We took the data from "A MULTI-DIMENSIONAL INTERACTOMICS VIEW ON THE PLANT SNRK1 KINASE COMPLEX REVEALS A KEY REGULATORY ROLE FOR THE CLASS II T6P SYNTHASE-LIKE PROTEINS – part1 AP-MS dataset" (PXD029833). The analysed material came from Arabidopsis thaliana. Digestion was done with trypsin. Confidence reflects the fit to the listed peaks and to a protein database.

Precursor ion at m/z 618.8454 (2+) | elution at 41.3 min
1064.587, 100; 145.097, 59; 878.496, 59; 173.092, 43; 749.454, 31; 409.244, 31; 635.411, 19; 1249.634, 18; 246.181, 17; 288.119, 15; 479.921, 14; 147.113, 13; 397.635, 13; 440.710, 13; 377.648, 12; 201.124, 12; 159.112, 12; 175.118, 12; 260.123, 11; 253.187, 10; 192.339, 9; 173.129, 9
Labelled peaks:
ion	m/z
y9	1064.59
a2	145.10
y7	878.50
b2	173.09
y6	749.45
y3	409.24
y5	635.41
y2	246.18
y1	147.11
b3	260.12
Suggested sequence: TASVENLLYVK [99%]
Chemical formula: C56H93N13O18; Theoretical neutral mass: 1235.6762 Da; Mass error: +0.1 ppm; Taxon: Arabidopsis thaliana; Observed mass: 1235.676 Da; Stretches of unproven order: T1-A2